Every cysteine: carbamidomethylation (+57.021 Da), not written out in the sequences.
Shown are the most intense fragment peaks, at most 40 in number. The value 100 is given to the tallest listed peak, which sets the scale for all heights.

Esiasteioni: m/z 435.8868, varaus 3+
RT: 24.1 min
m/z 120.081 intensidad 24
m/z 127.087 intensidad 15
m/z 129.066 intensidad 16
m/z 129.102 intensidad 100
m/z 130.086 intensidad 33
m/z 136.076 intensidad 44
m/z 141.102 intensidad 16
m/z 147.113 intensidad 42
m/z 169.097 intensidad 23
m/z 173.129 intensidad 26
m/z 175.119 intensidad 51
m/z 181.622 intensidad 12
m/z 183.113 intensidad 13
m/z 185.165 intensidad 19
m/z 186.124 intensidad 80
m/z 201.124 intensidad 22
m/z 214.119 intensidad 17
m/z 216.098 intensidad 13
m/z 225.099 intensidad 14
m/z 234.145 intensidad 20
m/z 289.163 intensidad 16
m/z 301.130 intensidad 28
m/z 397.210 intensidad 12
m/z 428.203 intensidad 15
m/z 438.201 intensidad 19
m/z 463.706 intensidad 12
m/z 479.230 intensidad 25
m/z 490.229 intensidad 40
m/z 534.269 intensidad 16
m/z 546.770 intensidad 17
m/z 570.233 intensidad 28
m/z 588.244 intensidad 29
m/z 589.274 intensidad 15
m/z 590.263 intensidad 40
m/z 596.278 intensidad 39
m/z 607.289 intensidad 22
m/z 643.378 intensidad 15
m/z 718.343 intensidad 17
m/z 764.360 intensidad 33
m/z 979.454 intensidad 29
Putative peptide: NVISQTEHSYK
Reliability: very high
Also possible: none in contention
Modified residues: none; Molecular formula: C56H88N16O20; Monoisotopic mass: 1304.6361 Da; Share of listed intensity explained: 45%; Protein match: Exostosin-like 3 (Extl3, A0A9J7F2J4); Protein positions: 133-143; Taxon: Cricetulus griseus
Matched peaks: 147.113 [y1]; 397.210 [y3]; 534.269 [y4]; 764.360 [y6]; 979.454 [y8]; 490.229 [y8^2]; 546.770 [y9^2]; 214.119 [b2]; 129.102 [y1-H2O]; 130.086 [y1-NH3]; 438.201 [y7-NH3^2]; 186.124 [a2]; 136.076 [Imm-Y]

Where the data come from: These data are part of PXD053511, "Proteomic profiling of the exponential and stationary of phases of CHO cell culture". Sample from Cricetulus griseus. Sample conditions: strain: CHO-K1GS (non-antibody producing); material: cell pellet; medium: CD FortiCHO with 4 mM L-glutamine; treatment: cycloheximide before harvest; dose: 100 µg/ml for 5 min; time: 96 h (exponential phase). The proteins were cleaved with trypsin. MS instrument: Orbitrap Eclipse | fragmentation: HCD.